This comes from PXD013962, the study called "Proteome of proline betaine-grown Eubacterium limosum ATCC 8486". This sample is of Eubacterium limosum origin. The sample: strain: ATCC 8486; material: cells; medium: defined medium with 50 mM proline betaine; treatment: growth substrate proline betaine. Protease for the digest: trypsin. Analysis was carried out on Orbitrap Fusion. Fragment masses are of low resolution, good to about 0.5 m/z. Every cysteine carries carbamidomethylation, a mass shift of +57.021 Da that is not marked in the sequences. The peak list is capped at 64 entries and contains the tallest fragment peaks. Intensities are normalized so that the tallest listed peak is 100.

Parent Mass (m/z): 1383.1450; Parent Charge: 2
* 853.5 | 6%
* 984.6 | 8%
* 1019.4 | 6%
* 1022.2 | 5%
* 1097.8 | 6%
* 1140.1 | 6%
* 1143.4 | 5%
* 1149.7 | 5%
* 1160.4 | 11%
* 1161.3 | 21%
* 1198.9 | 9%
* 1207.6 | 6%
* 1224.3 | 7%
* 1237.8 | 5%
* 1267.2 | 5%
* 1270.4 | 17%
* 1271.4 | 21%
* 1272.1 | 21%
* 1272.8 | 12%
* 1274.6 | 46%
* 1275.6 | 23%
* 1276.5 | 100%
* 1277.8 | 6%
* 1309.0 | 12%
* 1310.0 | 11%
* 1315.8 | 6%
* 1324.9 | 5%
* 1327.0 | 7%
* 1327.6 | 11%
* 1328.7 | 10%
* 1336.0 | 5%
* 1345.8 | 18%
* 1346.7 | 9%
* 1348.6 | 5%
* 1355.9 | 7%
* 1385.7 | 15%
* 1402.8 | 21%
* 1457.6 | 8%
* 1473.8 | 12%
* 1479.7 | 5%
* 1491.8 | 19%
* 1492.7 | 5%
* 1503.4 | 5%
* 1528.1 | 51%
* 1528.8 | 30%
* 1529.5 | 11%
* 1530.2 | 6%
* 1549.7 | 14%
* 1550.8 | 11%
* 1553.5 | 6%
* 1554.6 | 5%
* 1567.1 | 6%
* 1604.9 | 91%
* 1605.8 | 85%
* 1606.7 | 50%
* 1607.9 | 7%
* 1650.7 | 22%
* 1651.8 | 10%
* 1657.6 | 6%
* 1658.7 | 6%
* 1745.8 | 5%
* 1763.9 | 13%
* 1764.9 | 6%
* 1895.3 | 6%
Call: TIPQCVTAMLTFQPEVDWEENEK - 0.90
Error: +1.1 ppm | Stretches of unproven order: T1-I2, P3-M9, P14-K23
Marked peaks:
- y(10), 1274.6
- y(11), 1402.8
- y(12), 1549.7
- y(13), 1650.7
- y(14), 1763.9
- y(21)++, 1276.5
- b(13), 1491.8
- y(9)-NH3, 1160.4
- y(11)-NH3, 1385.7
- y(14)-H2O, 1745.8
- b(8)-H2O, 853.5
- b(9)-H2O, 984.6
- b(12)-H2O, 1345.8
- b(13)-H2O, 1473.8
- y(10) isotope, 1275.6
- b(13) isotope, 1492.7
- y(12) isotope, 1550.8
- y(13) isotope, 1651.8
- y(14) isotope, 1764.9